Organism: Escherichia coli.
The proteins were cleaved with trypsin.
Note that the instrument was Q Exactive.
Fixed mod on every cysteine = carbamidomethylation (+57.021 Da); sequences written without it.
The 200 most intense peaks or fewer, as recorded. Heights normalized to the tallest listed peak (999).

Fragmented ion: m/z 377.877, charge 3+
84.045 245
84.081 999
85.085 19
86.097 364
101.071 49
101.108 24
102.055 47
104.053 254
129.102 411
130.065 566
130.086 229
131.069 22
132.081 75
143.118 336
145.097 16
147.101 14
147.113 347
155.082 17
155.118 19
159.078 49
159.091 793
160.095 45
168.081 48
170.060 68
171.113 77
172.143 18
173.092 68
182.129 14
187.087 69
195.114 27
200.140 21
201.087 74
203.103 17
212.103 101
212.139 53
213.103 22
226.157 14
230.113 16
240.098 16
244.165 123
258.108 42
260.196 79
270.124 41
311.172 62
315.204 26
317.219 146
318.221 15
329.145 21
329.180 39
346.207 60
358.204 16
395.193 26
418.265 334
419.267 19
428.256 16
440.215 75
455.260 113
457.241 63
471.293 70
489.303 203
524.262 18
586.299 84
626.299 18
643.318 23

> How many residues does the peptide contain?
10 residues in total.

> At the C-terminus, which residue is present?
Lysine, symbol K.

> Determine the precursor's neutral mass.
Using (m/z − 1.00728) × 3, the mass is 1130.609 Da.

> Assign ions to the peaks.
mz,ion
147.11,y1
260.20,y2
317.22,y3
418.27,y4
489.30,y5
200.14,b2
329.18,b3
457.24,b4
643.32,b5
129.10,y1-H2O
130.09,y1-NH3
471.29,y5-H2O
182.13,b2-H2O
311.17,b3-H2O
440.22,b4-NH3
626.30,b5-NH3
101.11,a1
172.14,a2
143.12,int. GL-CO
145.10,int. AT-CO
155.08,int. AT-H2O
159.08,int. TG
171.11,int. GL
173.09,int. AT
201.09,int. AE
212.10,int. ATG-H2O
230.11,int. ATG
240.10,int. EQ-H2O
258.11,int. EQ
329.15,int. AEQ
84.05,imm(E-H2O)
84.08,imm(K-NH3)
86.10,imm(L/I)
101.07,imm(Q)
102.06,imm(E)
159.09,imm(W)
85.09,imm(K-NH3) isotope
160.10,imm(W) isotope
318.22,y3 isotope
419.27,y4 isotope

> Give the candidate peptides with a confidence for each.
KAEQWATGLK (prob. 0.99)

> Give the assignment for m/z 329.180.
That's b3 at m/z 329.180, in other words the first 3 residues (KAE), charge 1+.

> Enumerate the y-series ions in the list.
y1, y2, y3, y4 and y5.

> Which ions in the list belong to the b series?
b2, b3, b4 and b5.